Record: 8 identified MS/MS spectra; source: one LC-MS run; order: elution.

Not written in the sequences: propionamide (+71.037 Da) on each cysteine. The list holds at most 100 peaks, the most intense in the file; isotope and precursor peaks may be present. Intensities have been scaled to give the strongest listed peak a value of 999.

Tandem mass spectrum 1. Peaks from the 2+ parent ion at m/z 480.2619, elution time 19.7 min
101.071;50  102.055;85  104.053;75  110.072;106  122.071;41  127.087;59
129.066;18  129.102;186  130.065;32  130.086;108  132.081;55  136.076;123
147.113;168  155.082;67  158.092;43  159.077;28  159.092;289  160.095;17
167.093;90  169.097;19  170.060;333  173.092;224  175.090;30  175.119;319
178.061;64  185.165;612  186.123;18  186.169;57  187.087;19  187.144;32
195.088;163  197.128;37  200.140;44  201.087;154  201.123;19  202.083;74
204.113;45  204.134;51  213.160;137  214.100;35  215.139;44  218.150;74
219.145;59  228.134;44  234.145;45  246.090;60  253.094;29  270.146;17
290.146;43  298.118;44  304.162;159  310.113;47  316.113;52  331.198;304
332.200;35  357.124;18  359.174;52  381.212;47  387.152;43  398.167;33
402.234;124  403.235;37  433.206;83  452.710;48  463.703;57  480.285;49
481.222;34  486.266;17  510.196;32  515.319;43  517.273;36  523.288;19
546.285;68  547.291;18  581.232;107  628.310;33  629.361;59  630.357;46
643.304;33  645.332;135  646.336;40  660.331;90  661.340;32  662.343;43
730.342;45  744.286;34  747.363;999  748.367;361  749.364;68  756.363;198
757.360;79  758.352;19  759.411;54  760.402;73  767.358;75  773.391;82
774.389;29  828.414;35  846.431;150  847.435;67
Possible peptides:
1) LVSNIEER	very strong
Elemental formula: C40H70N12O15
Error: +0.9 ppm
Bond coverage: 7 of 7
Neutral mass: 958.509 Da
Order not shown by the fragments: none
Marked peaks: 102.055 immonium E | 158.092 y1-NH3+ | 175.119 y1+ | 185.165 a2+ | 186.169 a2+ isotope | 213.160 b2+ | 304.162 y2+ | 433.206 y3+ | 546.285 y4+ | 547.291 y4+ isotope | 643.304 y5-NH3+ | 660.331 y5+ | 661.340 y5+ isotope | 730.342 y6-NH3+ | 747.363 y6+ | 748.367 y6+ isotope | 749.364 y6+ 2nd isotope | 828.414 y7-H2O+ | 846.431 y7+ | 847.435 y7+ isotope

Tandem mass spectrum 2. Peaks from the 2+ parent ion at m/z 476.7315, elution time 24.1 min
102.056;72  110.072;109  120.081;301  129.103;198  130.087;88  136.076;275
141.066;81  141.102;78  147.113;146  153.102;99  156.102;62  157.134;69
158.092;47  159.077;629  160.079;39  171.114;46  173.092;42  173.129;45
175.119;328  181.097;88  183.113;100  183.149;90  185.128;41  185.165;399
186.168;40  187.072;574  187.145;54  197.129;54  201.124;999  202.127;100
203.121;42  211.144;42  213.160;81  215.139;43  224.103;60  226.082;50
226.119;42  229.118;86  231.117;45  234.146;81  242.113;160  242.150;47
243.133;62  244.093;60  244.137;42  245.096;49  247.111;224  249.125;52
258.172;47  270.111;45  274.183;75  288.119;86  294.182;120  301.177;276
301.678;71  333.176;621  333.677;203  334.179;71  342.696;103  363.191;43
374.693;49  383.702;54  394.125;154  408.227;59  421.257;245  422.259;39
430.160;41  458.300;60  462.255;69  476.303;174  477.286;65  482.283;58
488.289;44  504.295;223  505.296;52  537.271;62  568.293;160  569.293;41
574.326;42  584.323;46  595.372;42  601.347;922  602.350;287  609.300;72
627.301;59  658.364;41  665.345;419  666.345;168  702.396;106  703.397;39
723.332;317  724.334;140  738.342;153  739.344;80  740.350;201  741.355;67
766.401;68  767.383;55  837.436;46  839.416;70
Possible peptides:
1) DATPM(+15.99)FVR	very strong
Elemental formula: C41H65N11O13S
Error: +0.0 ppm
Bond coverage: 6 of 7
Neutral mass: 951.448 Da
Order not shown by the fragments: F6-V7
Marked peaks: 120.081 immonium F | 158.092 y1-NH3+ | 159.077 a2+ | 160.079 a2+ isotope | 175.119 y1+ | 187.072 b2+ | 270.111 b3-H2O+ | 288.119 b3+ | 301.177 y5-CH4SO++ | 301.678 y5-CH4SO++ isotope | 333.176 y5++ | 333.677 y5++ isotope | 334.179 y5++ 2nd isotope | 374.693 y6-H2O++ | 383.702 y6++ | 421.257 y3+ | 422.259 y3+ isotope | 504.295 y4-CH4SO+ | 505.296 y4-CH4SO+ isotope | 568.293 y4+ | 569.293 y4+ isotope | 601.347 y5-CH4SO+ | 602.350 y5-CH4SO+ isotope | 665.345 y5+ | 666.345 y5+ isotope | 702.396 y6-CH4SO+ | 703.397 y6-CH4SO+ isotope | 766.401 y6+ | 837.436 y7+

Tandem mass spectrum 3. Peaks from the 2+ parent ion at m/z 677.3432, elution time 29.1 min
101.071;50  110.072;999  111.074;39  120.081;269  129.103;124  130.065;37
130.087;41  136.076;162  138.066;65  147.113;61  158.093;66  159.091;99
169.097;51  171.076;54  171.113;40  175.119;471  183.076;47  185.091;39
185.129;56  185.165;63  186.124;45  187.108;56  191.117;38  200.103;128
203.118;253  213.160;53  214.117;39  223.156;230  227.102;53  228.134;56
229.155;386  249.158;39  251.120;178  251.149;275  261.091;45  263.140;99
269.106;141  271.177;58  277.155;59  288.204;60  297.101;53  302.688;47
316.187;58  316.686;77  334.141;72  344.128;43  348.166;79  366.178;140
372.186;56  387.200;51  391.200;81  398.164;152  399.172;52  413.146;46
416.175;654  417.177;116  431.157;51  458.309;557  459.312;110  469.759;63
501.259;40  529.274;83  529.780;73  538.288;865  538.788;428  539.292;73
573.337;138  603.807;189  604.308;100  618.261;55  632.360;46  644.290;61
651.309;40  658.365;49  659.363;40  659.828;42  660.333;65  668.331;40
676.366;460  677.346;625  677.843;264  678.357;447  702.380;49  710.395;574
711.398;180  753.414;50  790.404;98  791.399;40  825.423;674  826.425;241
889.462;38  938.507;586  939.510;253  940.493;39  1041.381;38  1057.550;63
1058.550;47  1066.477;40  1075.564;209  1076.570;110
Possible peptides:
1) FMHLDHDGIIR	very strong
Elemental formula: C60H92N18O16S
Error: +4.4 ppm
Bond coverage: 9 of 10
Neutral mass: 1352.672 Da
Order not shown by the fragments: G8-I9
Marked peaks: 110.072 immonium H | 111.074 immonium H isotope | 120.081 immonium F | 158.093 y1-NH3+ | 171.113 int GI | 175.119 y1+ | 223.156 int HL-CO | 251.120 a2+ | 251.149 int HL | 269.106 int MH | 271.177 y2-NH3+ | 288.204 y2+ | 366.178 int HLD | 398.164 b3-H2O+ | 416.175 b3+ | 417.177 b3+ isotope | 458.309 y4+ | 459.312 y4+ isotope | 469.759 y8++ | 538.288 y9++ | 538.788 y9++ isotope | 539.292 y9++ 2nd isotope | 573.337 y5+ | 603.807 y10++ | 604.308 y10++ isotope | 644.290 b5+ | 668.331 precursor-H2O++ | 710.395 y6+ | 711.398 y6+ isotope | 825.423 y7+ | 826.425 y7+ isotope | 938.507 y8+ | 939.510 y8+ isotope | 1057.550 y9-H2O+ | 1058.550 y9-H2O+ isotope | 1066.477 b9+ | 1075.564 y9+ | 1076.570 y9+ isotope

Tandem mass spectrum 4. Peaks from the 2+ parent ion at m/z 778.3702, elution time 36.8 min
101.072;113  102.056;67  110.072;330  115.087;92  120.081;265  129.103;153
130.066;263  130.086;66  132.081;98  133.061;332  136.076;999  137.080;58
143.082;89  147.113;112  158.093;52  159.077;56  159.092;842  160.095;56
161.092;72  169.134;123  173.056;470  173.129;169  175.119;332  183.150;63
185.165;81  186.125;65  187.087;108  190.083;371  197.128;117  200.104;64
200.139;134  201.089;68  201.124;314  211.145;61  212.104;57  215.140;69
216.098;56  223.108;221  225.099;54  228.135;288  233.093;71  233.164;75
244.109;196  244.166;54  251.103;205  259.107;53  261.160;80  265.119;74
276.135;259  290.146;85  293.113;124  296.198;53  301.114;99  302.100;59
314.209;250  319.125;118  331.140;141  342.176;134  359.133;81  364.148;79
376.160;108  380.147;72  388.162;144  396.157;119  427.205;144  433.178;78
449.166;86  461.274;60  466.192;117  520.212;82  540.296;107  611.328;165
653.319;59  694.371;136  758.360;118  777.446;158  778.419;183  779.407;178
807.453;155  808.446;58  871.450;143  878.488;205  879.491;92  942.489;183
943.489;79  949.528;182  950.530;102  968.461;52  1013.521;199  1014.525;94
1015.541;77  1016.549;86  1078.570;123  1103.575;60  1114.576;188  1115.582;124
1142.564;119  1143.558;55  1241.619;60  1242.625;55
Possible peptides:
1) YSYEAALM(+15.99)ALHDR	strong
Elemental formula: C68H102N18O22S
Error: +7.8 ppm
Bond coverage: 10 of 12
Neutral mass: 1554.726 Da
Order not shown by the fragments: Y1-S2, A9-L10
Marked peaks: 102.056 immonium E | 110.072 immonium H | 136.076 immonium Y | 137.080 immonium Y isotope | 158.093 y1-NH3+ | 175.119 y1+ | 223.108 a2+ | 233.093 b2-H2O+ | 251.103 b2+ | 290.146 y2+ | 364.148 int YEA | 380.147 int SYE | 396.157 b3-H2O+ | 427.205 y3+ | 611.328 y5+ | 653.319 y11++ | 758.360 y6+ | 807.453 y7-CH4SO+ | 871.450 y7+ | 878.488 y8-CH4SO+ | 879.491 y8-CH4SO+ isotope | 942.489 y8+ | 943.489 y8+ isotope | 949.528 y9-CH4SO+ | 950.530 y9-CH4SO+ isotope | 1013.521 y9+ | 1014.525 y9+ isotope | 1078.570 y10-CH4SO+ | 1142.564 y10+ | 1143.558 y10+ isotope

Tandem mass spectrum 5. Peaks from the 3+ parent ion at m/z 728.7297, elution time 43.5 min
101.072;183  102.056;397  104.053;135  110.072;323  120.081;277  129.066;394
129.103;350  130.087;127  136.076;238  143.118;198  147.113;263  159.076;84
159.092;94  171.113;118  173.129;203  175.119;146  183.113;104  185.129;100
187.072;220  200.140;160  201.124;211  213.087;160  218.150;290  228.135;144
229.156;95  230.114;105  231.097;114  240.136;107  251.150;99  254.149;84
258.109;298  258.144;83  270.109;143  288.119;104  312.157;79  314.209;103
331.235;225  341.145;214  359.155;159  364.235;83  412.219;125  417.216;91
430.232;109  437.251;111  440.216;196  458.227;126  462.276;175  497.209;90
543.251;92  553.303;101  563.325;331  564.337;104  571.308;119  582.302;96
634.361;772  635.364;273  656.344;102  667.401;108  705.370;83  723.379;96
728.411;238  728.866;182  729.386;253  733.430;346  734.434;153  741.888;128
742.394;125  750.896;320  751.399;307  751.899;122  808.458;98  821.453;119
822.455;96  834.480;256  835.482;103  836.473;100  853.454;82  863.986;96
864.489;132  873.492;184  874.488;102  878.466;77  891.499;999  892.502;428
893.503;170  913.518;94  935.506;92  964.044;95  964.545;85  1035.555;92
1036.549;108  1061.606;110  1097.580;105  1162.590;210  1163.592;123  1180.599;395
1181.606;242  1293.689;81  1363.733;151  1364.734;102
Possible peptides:
1) AGETVLIHGGTSGIGTVATMLAK	very strong
Elemental formula: C94H162N26O31S
Error: +2.4 ppm
Bond coverage: 20 of 22
Neutral mass: 2183.167 Da
Order not shown by the fragments: A1-G2
Marked peaks: 101.072 a2+ | 102.056 immonium E | 104.053 immonium M | 110.072 immonium H | 129.066 b2+ | 129.103 y1-H2O+ | 130.087 y1-NH3+ | 143.118 int GI-CO | 147.113 y1+ | 159.076 int GT | 171.113 int GI | 185.129 int LA | 187.072 int GE | 200.140 y2-H2O+ | 201.124 y2-NH3+ | 213.087 int ET-H2O | 218.150 y2+ | 228.135 int GIG | 230.114 a3+ | 231.097 int ET | 240.136 int SGI-H2O | 251.150 int IH | 258.109 b3+ | 258.144 int SGI | 270.109 int GET-H2O | 288.119 int GET | 314.209 y3-NH3+ | 331.235 y3+ | 341.145 b4-H2O+ | 359.155 b4+ | 364.235 int LIH | 417.216 int ATML | 430.232 a5+ | 437.251 y9-H2O++ | 440.216 b5-H2O+ | 458.227 b5+ | 462.276 y4+ | 553.303 b6-H2O+ | 563.325 y5+ | 571.308 b6+ | 634.361 y6+ | 635.364 y6+ isotope | 733.430 y7+ | 734.434 y7+ isotope | 741.888 y16-H2O++ | 742.394 y16-H2O++ isotope | 750.896 y16++ | 751.399 y16++ isotope | 751.899 y16++ 2nd isotope | 821.453 b8+ | 822.455 b8+ isotope | 834.480 y8+ | 835.482 y8+ isotope | 863.986 y18++ | 864.489 y18++ isotope | 873.492 y9-H2O+ | 874.488 y9-H2O+ isotope | 891.499 y9+ | 892.502 y9+ isotope | 893.503 y9+ 2nd isotope | 913.518 y19++ | 935.506 b10+ | 964.044 y20++ | 964.545 y20++ isotope | 1036.549 b11+ | 1061.606 y11+ | 1162.590 b13-H2O+ | 1163.592 b13-H2O+ isotope | 1180.599 b13+ | 1181.606 b13+ isotope | 1293.689 b14+ | 1363.733 y15+ | 1364.734 y15+ isotope

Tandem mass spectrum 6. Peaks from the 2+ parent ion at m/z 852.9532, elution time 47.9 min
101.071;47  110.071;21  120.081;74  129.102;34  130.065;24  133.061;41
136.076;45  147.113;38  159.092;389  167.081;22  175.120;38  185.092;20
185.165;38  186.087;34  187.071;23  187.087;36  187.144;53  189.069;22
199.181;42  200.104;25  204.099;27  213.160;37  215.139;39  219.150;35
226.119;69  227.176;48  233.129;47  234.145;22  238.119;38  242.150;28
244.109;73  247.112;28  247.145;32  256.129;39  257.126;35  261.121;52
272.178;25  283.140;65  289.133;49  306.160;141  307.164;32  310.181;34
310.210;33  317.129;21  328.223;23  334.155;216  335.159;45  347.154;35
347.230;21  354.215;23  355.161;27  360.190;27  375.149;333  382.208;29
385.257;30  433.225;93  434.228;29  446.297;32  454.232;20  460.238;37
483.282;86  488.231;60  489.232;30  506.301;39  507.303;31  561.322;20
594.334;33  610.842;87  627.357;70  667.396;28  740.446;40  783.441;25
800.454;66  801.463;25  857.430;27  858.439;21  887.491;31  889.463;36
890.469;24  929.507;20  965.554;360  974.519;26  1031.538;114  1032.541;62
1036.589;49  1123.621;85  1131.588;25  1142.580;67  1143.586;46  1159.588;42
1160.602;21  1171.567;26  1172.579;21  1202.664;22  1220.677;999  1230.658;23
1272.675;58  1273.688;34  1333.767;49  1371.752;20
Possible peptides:
1) WFVLQGSSPAADVLSK	very strong
Elemental formula: C79H121N19O23
Error: +2.1 ppm
Bond coverage: 12 of 15
Neutral mass: 1703.892 Da
Order not shown by the fragments: W1-F2, P9-A11
Marked peaks: 101.071 immonium Q | 120.081 immonium F | 129.102 y1-H2O+ | 147.113 y1+ | 159.092 immonium W | 234.145 y2+ | 238.119 int SPA-H2O | 256.129 int SPA | 306.160 a2+ | 307.164 a2+ isotope | 334.155 b2+ | 335.159 b2+ isotope | 347.230 y3+ | 355.161 int PAAD | 433.225 b3+ | 434.228 b3+ isotope | 446.297 y4+ | 454.232 int PAADV | 561.322 y5+ | 800.454 y8+ | 801.463 y8+ isotope | 887.491 y9+ | 974.519 y10+ | 1031.538 y11+ | 1032.541 y11+ isotope | 1142.580 y12-NH3+ | 1143.586 y12-NH3+ isotope | 1159.588 y12+ | 1272.675 y13+ | 1273.688 y13+ isotope | 1371.752 y14+

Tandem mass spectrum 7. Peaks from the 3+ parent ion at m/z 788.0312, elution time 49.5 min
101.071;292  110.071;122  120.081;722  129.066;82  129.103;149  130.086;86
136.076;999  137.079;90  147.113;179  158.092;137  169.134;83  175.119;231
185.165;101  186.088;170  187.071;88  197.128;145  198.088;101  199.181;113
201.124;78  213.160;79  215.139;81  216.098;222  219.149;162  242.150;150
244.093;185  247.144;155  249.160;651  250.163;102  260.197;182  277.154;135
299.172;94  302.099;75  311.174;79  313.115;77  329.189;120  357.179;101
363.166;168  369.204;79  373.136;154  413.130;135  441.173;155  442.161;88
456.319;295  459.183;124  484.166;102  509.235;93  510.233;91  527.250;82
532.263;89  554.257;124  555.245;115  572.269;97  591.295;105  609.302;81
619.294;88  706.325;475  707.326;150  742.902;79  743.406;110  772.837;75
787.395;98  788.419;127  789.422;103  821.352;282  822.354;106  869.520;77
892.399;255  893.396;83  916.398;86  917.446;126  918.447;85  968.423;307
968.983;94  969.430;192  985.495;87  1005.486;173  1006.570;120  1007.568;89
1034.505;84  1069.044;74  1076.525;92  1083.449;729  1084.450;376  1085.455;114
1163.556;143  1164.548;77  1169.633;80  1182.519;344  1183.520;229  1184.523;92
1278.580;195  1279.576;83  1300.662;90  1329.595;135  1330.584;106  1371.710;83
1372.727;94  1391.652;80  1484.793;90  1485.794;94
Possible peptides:
1) AGDNTIVFTNFVDFDSSYGHR	very strong
Elemental formula: C105H148N28O35
Error: +2.4 ppm
Bond coverage: 15 of 20
Neutral mass: 2361.072 Da
Order not shown by the fragments: A1-G2, N4-T5, V7-F8, T9-N10, G19-H20
Marked peaks: 101.071 a2+ | 110.071 immonium H | 120.081 immonium F | 129.066 b2+ | 136.076 immonium Y | 137.079 immonium Y isotope | 158.092 y1-NH3+ | 175.119 y1+ | 185.165 int IV-CO | 197.128 int TI-H2O | 213.160 int IV | 215.139 int TI | 216.098 a3+ | 219.149 int VF-CO | 244.093 b3+ | 247.144 int VF | 363.166 int FTN | 369.204 y3+ | 441.173 b5-H2O+ | 442.161 b5-NH3+ | 459.183 b5+ | 510.233 int FTNF | 532.263 y4+ | 554.257 b6-H2O+ | 555.245 b6-NH3+ | 572.269 b6+ | 619.294 y5+ | 706.325 y6+ | 707.326 y6+ isotope | 772.837 y13++ | 821.352 y7+ | 822.354 y7+ isotope | 968.423 y8+ | 969.430 y8+ isotope | 1083.449 y9+ | 1084.450 y9+ isotope | 1085.455 y9+ 2nd isotope | 1182.519 y10+ | 1183.520 y10+ isotope | 1184.523 y10+ 2nd isotope | 1329.595 y11+
Probably mixed in: YLQDADAVLAMYHDQGLPVLK, charge 3, m/z 787.41; its peaks: 147.113 y1+ | 260.197 y2+ | 277.154 b2+ | 456.319 y4+ | 1006.570 y9+ | 1169.633 y10+ | 1371.710 y12+ | 1484.793 y13+

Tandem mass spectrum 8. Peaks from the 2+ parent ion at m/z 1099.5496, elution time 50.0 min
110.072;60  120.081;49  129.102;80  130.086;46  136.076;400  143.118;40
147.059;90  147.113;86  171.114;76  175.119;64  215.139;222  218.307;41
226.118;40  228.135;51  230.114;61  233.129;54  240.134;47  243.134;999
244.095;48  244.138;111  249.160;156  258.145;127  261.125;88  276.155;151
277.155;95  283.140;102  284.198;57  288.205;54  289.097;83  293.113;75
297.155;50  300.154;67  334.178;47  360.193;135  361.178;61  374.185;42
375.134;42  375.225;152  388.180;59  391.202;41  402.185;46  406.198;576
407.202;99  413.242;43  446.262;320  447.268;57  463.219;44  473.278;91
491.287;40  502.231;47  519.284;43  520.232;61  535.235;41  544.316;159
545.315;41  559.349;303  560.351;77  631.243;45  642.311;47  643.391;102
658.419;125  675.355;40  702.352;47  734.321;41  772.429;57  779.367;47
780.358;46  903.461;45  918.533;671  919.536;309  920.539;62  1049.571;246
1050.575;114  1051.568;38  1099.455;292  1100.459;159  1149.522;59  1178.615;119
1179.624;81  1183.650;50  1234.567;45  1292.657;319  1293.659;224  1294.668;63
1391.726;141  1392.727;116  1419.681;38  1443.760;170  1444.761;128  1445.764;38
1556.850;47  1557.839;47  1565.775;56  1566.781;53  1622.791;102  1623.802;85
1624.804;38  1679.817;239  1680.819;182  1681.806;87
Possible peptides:
1) IEYLGGCVNEMPYVLAVEK	very strong
Elemental formula: C99H156N22O30S2
Error: +2.2 ppm
Bond coverage: 16 of 18
Neutral mass: 2197.085 Da
Order not shown by the fragments: I1-E2, P12-Y13
Marked peaks: 129.102 y1-H2O+ | 130.086 y1-NH3+ | 136.076 immonium Y | 143.118 int LG-CO | 147.113 y1+ | 171.114 int LG | 215.139 a2+ | 228.135 int LGG | 233.129 int PY-CO | 243.134 b2+ | 244.095 int NE | 244.138 b2+ isotope | 249.160 int YL-CO | 258.145 y2-H2O+ | 261.125 int PY | 276.155 y2+ | 277.155 int YL | 284.198 int VLA | 289.097 int GGC | 293.113 int EY | 300.154 int AVE | 334.178 int YLG | 360.193 int PYV | 375.134 int NEM | 375.225 y3+ | 402.185 int LGGC | 406.198 b3+ | 407.202 b3+ isotope | 413.242 int LAVE | 446.262 y4+ | 447.268 y4+ isotope | 463.219 int EYLG | 473.278 int PYVL | 491.287 a4+ | 519.284 b4+ | 544.316 int PYVLA | 545.315 int PYVLA isotope | 559.349 y5+ | 560.351 y5+ isotope | 658.419 y6+ | 918.533 y8+ | 919.536 y8+ isotope | 920.539 y8+ 2nd isotope | 1049.571 y9+ | 1050.575 y9+ isotope | 1149.522 b10+ | 1178.615 y10+ | 1179.624 y10+ isotope | 1292.657 y11+ | 1293.659 y11+ isotope | 1294.668 y11+ 2nd isotope | 1391.726 y12+ | 1392.727 y12+ isotope | 1565.775 y13+ | 1566.781 y13+ isotope | 1622.791 y14+ | 1623.802 y14+ isotope | 1624.804 y14+ 2nd isotope | 1679.817 y15+ | 1680.819 y15+ isotope

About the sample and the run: Digestion enzyme: trypsin. Acquired on Q Exactive.